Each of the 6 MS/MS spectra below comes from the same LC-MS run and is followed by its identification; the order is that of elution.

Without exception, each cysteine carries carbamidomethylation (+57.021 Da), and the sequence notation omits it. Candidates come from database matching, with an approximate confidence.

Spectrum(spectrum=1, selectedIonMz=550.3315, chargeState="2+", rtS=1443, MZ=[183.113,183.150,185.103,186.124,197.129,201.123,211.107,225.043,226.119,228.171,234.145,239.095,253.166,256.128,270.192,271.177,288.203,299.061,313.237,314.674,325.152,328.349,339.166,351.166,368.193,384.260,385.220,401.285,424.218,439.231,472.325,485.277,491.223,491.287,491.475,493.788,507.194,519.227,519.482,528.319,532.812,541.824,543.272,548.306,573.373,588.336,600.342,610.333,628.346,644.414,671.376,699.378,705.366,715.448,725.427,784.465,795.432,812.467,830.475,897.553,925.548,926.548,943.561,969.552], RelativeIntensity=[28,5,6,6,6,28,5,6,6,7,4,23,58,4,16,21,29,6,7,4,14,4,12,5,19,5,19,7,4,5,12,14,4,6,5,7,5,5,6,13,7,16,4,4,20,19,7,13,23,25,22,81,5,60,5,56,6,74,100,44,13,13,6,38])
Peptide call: RLTGAEALLR, 95%
Precursor mass error: -2.3 ppm
Bonds covered: 6 of 9
Peak labels:
y8 830.475
b7 699.378
b8 812.467
b2-17 253.166
a8 784.465
a9 897.553
y2 288.203
b6 628.346
y2-17 271.177
b2 270.192
precursor-17^2+ 541.824
b9 M+1 926.548
b9 925.548
b6-18 610.333
y4 472.325
y3 401.285
b8-17 795.432
y9 943.561
y3-17 384.260
b6^2+ 314.674

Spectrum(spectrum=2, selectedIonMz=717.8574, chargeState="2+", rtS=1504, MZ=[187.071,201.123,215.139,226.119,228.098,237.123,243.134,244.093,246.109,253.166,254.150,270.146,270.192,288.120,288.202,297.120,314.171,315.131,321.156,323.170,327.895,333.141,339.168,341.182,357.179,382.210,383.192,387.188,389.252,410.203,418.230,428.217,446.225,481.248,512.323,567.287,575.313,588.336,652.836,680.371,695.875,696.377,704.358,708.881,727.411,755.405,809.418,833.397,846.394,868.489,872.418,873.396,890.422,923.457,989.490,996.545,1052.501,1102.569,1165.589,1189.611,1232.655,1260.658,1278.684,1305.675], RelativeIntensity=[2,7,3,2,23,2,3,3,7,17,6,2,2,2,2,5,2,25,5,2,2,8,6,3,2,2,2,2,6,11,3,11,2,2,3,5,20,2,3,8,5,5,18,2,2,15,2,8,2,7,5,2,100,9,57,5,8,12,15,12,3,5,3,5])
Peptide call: SSASLVGEEGETLR, 99%
Precursor mass error: +0.3 ppm
Bonds covered: 10 of 13
Peak labels:
y8 890.422
y9 989.490
b4-18 315.131
b3-18 228.098
y5 575.313
y6 704.358
y11 1189.611
y10 1102.569
b5-18 428.217
y7 833.397
b4 333.141
b3 246.109
SL internal 201.123
y3 389.252
y8-18 872.418
y12 1260.658
TL internal 215.139
a5 418.230
y8-17 873.396
GET internal 288.120
y2-18 270.192
GE internal 187.071
y2 288.202
b5 446.225

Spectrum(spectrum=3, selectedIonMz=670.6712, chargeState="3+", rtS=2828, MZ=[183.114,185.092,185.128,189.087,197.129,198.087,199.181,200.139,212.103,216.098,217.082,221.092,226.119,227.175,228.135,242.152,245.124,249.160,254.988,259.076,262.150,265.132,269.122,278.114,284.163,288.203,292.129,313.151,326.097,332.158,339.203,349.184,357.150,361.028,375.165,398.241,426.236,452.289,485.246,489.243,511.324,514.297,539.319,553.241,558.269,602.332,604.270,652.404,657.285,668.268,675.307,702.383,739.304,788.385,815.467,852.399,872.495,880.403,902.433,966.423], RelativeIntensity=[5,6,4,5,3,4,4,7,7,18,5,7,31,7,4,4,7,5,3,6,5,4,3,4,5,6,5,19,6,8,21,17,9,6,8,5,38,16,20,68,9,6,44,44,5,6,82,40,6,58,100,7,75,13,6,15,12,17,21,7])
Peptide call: SPQLLIYGATNLADGM(+15.99)SSR, 99%
Precursor mass error: +1.5 ppm
Bonds covered: 12 of 18
Peak labels:
y7-64 675.307
y6-64 604.270
y7 739.304
y5-64 489.243
y6 668.268
y5 553.241
b5 539.319
b6 652.404
b4 426.236
PQ internal 226.119
PQL internal 339.203
y9-64 902.433
b3 313.151
TN internal 216.098
y3 349.184
PQLL internal 452.289
b8 872.495
a5 511.324
y3-17 332.158
y2-17 245.124
LL internal 227.175
NL-28 internal 200.139
YG internal 221.092
b2 185.092
b7 815.467
y2 262.150
a4 398.241
YGA internal 292.129
LA internal 185.128
QL internal 242.152
NL internal 228.135
TN-18 internal 198.087
LL-28 internal 199.181

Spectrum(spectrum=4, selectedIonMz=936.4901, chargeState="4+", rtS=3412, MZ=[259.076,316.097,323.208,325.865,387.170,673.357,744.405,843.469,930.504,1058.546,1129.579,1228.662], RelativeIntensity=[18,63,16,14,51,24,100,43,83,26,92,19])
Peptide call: (-17.03)-QM(+15.99)GVPVHINIEEIRKPELDGM(+15.99)LVAQSVAQQLER, 90%
Precursor mass error: +3.5 ppm
Bonds covered: 9 of 32
Peak labels:
y6 744.405
y10 1129.579
y8 930.504
b3 316.097
y7 843.469
y9 1058.546
y5 673.357
y11 1228.662
b2 259.076

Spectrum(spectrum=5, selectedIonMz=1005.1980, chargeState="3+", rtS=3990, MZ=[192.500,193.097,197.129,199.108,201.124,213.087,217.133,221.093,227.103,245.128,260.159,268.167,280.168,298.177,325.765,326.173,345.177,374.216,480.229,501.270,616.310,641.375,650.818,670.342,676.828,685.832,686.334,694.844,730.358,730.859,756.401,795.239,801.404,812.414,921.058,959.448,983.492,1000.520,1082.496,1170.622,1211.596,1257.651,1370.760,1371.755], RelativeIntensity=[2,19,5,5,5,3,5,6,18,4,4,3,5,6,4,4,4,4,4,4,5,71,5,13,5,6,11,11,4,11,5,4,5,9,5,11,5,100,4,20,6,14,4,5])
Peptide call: KTDPDIAAM(+15.99)IGTSAALAISGIPFDGPIGAAR, 90%
Precursor mass error: +4.4 ppm
Bonds covered: 12 of 30
Peak labels:
y10 1000.520
y7 641.375
y12 1170.622
y13 1257.651
b6 670.342
b9 959.448
b14^2+ 694.844
b14-17^2+ 686.334
b8 812.414
b14-18^2+ 685.832
y8 756.401
IS internal 201.124
y10-17 983.492
PF-28 internal 217.133
b15^2+ 730.358
y4 374.216
PF internal 245.128
b3 345.177
PDI internal 326.173
b9^2+ 480.229
GIP internal 268.167
DP internal 213.087

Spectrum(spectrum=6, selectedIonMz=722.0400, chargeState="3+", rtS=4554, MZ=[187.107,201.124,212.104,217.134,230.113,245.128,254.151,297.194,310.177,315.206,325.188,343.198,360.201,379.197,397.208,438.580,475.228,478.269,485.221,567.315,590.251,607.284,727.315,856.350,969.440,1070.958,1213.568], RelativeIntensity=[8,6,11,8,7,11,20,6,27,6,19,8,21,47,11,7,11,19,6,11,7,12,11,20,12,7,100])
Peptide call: (-17.03)-QVVSVAASLIPFLEHDDANR, 99%
Precursor mass error: +1.0 ppm
Bonds covered: 10 of 19
Peak labels:
y10 1213.568
b4-18 379.197
b3 310.177
y3 360.201
y7 856.350
b5-18 478.269
y10^2+ 607.284
y8 969.440
y6 727.315
AAS-18 internal 212.104
b6 567.315
b4 397.208
y4 475.228
PF internal 245.128
AASL internal 343.198
VS internal 187.107
PF-28 internal 217.134
AAS internal 230.113
y5 590.251
y8^2+ 485.221
SL internal 201.124

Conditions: The proteins had been digested by trypsin. Data were collected with HCD fragmentation on Q Exactive.